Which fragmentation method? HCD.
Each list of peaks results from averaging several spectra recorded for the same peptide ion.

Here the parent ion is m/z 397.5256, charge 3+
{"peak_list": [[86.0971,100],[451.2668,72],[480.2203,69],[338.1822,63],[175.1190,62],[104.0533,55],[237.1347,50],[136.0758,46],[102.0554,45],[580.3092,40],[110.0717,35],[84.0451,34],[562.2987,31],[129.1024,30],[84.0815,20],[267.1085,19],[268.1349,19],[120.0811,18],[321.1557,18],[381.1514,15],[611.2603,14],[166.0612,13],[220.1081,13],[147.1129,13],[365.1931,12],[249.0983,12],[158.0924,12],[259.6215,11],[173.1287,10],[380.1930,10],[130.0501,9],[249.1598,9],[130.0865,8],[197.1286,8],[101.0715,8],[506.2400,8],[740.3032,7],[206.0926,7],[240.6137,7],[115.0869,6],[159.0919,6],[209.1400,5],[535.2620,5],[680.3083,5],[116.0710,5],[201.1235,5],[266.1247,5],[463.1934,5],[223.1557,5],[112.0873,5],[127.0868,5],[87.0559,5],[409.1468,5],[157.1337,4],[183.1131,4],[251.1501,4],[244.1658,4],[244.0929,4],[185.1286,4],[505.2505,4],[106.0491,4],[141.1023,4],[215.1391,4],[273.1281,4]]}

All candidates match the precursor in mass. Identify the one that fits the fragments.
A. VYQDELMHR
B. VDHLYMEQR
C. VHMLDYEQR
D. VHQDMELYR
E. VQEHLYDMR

Option D: VHQDMELYR. Matched b and y ions stand at 2 for A, 2 for B, 3 for C, 10 for D and 1 for E.

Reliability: 99%
Annotation: y(1) at 175.1190, y(2) at 338.1822, y(3) at 451.2668, y(4) at 580.3092, b(2) at 237.1347, b(3) at 365.1931, b(4) at 480.2203, b(4)^2 at 240.6137, b(5) at 611.2603, b(6) at 740.3032, y(1)-NH3 at 158.0924, y(2)-NH3 at 321.1557, y(4)-H2O at 562.2987, b(4)-NH3 at 463.1934, a(2) at 209.1400, int QD at 244.0929, int HQ at 266.1247, int HQD at 381.1514, Imm-E-H2O at 84.0451, Imm-L/I at 86.0971, Imm-Q at 101.0715, Imm-E at 102.0554, Imm-M at 104.0533, Imm-H at 110.0717, Imm-R-NH3 at 112.0873, Imm-Y at 136.0758